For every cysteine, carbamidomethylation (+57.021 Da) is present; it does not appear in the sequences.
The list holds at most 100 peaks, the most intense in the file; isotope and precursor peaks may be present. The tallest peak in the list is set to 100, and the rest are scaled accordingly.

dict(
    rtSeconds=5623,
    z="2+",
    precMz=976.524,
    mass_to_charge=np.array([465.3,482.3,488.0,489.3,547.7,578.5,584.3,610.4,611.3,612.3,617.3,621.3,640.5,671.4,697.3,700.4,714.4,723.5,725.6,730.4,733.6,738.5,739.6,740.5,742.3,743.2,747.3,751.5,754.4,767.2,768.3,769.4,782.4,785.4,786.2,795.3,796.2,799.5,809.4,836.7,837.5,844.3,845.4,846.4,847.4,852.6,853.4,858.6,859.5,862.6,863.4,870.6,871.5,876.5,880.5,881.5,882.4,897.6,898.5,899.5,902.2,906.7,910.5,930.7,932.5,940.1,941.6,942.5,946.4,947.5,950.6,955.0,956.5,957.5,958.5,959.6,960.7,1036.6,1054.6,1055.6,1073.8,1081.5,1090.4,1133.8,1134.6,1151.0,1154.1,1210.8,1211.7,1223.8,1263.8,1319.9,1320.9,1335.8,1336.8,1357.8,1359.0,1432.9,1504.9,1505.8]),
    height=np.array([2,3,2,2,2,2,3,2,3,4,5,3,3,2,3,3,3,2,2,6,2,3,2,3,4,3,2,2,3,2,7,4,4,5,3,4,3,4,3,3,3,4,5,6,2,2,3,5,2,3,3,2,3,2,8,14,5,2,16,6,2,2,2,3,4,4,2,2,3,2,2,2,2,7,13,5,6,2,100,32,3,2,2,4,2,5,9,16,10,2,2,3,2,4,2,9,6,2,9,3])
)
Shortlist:
#1 INGYFFGVPVQIGAGGVEK [0.99]
Mods: none
Molecular formula: C92H138N22O25
Taxon: Myxococcus xanthus
Precursor neutral mass: 1951.033 Da
Specificity: one end was not made by the enzyme
Order not shown by the fragments: I1-Y4, G13-A14, G15-K19
Peak identities:
y5 489.3
y7 617.3
y8 730.4
y9 858.6
y10 957.5
y11 1054.6
y13 1210.8
y14 1357.8
y15 1504.9
b6 742.3
b7 799.5
b8 898.5
b12 1335.8
y11-H2O 1036.6
b7-NH3 782.4
b8-H2O 880.5
b8-NH3 881.5
a6 714.4
y9+i 859.5
b8-NH3+i 882.4
b8+i 899.5
y11+i 1055.6
y13+i 1211.7
b12+i 1336.8
y14+i 1359.0
y15+i 1505.8

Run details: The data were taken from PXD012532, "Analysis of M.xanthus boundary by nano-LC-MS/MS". Sample source (organism): Myxococcus xanthus DK 1622. Sample details: strain: DK1622; material: colony cells from interaction zone; medium: CTT agar (1.5%); pairing: wild type with wild type (non-boundary); genotype: wild type. Digestion of the proteins employed trypsin. The measurements used LTQ Orbitrap Velos as the mass spectrometer and CID for fragmentation. Fragment m/z values are accurate only to about 0.5.